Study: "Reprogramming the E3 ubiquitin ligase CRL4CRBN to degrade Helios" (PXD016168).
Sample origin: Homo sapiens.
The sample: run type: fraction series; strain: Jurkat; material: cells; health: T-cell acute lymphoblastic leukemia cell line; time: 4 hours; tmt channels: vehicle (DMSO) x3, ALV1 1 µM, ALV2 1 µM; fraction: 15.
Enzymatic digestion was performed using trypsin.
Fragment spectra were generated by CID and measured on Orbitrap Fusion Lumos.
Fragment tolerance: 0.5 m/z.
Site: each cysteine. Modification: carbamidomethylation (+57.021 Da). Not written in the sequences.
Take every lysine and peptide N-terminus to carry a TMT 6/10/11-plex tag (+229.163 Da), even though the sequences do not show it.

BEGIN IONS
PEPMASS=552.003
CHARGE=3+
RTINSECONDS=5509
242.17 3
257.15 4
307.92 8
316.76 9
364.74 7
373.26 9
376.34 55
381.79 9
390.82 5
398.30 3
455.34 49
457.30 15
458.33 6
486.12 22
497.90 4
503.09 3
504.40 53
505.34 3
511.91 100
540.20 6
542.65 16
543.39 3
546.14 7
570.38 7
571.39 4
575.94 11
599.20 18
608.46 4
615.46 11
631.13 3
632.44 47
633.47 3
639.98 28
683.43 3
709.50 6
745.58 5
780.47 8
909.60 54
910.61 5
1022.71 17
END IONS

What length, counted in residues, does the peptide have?
The peptide has 11 residues.

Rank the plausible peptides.
1) PAPLTAEIQQK [99%]

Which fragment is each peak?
{"376.34": "y1", "504.40": "y2", "632.44": "y3", "316.76": "y3^2", "745.58": "y4", "373.26": "y4^2", "398.30": "b2", "608.46": "b4", "709.50": "b5", "780.47": "b6", "390.82": "b6^2", "909.60": "b7", "455.34": "b7^2", "1022.71": "b8", "511.91": "b8^2", "575.94": "b9^2", "639.98": "b10^2", "615.46": "y3-NH3", "381.79": "b6-H2O^2", "546.14": "prec-H2O^3", "505.34": "y2 M+1", "633.47": "y3 M+1", "910.61": "b7 M+1"}

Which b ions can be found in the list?
b2, b4, b5, b6, b7, b8, b9 and b10.

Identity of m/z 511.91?
m/z 511.91 is labelled b8^2, which refers to the first 8 residues (PAPLTAEI), charge 2+.